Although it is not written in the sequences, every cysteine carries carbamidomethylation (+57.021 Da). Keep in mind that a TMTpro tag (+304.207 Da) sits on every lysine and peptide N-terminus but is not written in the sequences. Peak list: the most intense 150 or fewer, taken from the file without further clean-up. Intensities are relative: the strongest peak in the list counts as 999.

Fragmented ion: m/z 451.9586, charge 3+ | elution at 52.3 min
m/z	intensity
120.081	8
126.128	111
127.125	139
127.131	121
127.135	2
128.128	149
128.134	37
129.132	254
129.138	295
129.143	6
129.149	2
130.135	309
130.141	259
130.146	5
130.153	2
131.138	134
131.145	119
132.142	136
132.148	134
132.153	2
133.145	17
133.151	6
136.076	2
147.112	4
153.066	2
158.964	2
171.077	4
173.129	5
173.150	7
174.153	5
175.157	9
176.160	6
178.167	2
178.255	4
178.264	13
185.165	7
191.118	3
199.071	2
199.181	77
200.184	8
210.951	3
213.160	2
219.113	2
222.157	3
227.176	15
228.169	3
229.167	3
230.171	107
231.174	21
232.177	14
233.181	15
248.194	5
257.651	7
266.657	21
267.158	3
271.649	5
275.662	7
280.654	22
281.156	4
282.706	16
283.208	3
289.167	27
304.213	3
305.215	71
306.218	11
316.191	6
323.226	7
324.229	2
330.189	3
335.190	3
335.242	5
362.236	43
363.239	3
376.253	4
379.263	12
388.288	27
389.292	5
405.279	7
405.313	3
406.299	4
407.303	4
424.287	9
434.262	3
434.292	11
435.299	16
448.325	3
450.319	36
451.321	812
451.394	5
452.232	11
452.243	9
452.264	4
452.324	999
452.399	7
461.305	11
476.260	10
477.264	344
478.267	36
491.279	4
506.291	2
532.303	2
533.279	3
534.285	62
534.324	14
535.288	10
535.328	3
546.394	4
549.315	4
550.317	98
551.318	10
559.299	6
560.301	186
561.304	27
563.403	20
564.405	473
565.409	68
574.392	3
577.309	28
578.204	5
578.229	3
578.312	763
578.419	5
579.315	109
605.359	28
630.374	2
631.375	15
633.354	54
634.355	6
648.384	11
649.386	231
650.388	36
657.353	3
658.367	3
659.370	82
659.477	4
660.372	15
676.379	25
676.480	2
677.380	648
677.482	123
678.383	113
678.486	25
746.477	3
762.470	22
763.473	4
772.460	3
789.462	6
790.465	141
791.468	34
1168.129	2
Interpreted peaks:
ion	m/z
reporter	126.128
reporter	127.125
reporter	127.131
reporter	127.135
reporter	128.128
reporter	128.134
reporter	129.132
reporter	129.138
reporter	129.143
reporter	130.135
reporter	130.141
reporter	130.146
reporter	131.138
reporter	131.145
reporter	132.142
reporter	132.148
reporter	132.153
reporter	133.145
reporter	133.151
internal-VL-CO	185.165
internal-LL-CO	199.181
internal-LL-CO iso1	200.184
internal-VL	213.160
internal-LL	227.176
y2++	282.706
y2++ iso1	283.208
cleaved tag	305.215
cleaved tag iso1	306.218
b1	362.236
b1 iso1	363.239
y1-NH3	434.292
b2	477.264
b2 iso1	478.267
y2-H2O	546.394
a3	550.317
a3 iso1	551.318
b3-H2O	560.301
b3-H2O iso1	561.304
y2	564.405
y2 iso1	565.409
b3	578.312
b3 iso1	579.315
a4	649.386
a4 iso1	650.388
b4-H2O	659.370
y3-H2O	659.477
b4-H2O iso1	660.372
b4	677.380
b4 iso1	678.383
a5	762.470
a5 iso1	763.473
b5-H2O	772.460
b5	790.465
b5 iso1	791.468
Possible sequences:
  GDTVLLK, 90%
Elemental formula: C49[13C]14H110N10[15N]4O17; Monoisotopic mass: 1352.8524 Da; Precursor error: +1.1 ppm; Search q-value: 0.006; Order not shown by the fragments: L6-K7

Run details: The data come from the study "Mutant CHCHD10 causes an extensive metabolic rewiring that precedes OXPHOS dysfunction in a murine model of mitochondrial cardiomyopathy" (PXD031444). Derived from Mus musculus. Recorded for this sample: material: heart. Enzyme: trypsin. The mass spectrometer used was Orbitrap Fusion Lumos, with HCD as the fragmentation method.